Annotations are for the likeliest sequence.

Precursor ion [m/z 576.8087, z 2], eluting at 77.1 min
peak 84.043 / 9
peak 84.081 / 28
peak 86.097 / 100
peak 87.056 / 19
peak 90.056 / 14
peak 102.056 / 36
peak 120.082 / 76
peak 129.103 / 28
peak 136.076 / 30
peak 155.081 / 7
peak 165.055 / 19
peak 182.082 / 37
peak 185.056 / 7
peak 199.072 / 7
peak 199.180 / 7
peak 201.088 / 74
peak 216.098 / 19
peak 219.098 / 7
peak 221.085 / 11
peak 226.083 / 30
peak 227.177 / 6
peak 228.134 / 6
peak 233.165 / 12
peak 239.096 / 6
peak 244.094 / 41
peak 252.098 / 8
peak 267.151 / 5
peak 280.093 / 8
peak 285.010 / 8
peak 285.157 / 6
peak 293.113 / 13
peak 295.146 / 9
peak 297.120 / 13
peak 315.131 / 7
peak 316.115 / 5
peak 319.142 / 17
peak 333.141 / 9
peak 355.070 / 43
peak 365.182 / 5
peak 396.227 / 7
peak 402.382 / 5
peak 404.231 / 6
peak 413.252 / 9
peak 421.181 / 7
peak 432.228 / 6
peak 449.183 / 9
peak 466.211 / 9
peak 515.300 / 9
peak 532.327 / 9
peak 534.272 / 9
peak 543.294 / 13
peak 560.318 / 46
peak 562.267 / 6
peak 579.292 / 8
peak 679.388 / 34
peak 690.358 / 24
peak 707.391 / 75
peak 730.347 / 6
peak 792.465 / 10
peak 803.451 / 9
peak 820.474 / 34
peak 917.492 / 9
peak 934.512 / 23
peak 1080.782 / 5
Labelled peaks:
86.097,L/I immonium
120.082,F immonium
707.391,b6
201.088,y2-H2O
560.318,b5
244.094,internal NE
102.056,E immonium
820.474,b7
226.083,internal NE-H2O
84.081,K-NH3 immonium
690.358,b6-NH3
934.512,b8
216.098,internal NE-CO
87.056,N immonium
319.142,internal GNF
90.056,y1
543.294,b5-NH3
333.141,y3
466.211,internal GNFF
803.451,b7-NH3
532.327,a5
413.252,b4
295.146,internal FF
917.492,b8-NH3
219.098,y2
396.227,b4-NH3
315.131,y3-H2O
228.134,internal IN
432.228,internal LGNF
285.157,internal LGN
316.115,y3-NH3
267.151,internal FF-CO
Top hit: KLGNFFINEA
Confidence: 99%
Modified residues: none | Chemical formula: C54H81N13O15 | Share of listed intensity explained: 66% | Backbone bonds with an ion: 6 of 9 | Source protein: Serine/threonine-protein kinase PLK2 (PLK2, Q9NYY3) | Protein's organism: Homo sapiens | Neutral mass: 1151.603 Da | Order not fixed by the main ion series: K1-N4

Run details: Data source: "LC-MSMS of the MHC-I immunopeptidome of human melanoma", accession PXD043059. The analysed material came from Homo sapiens. Conditions of this sample: extract: MHC class I immunoprecipitated peptides. The peptides were analyzed without enzymatic digestion. Which instrument? orbitrap.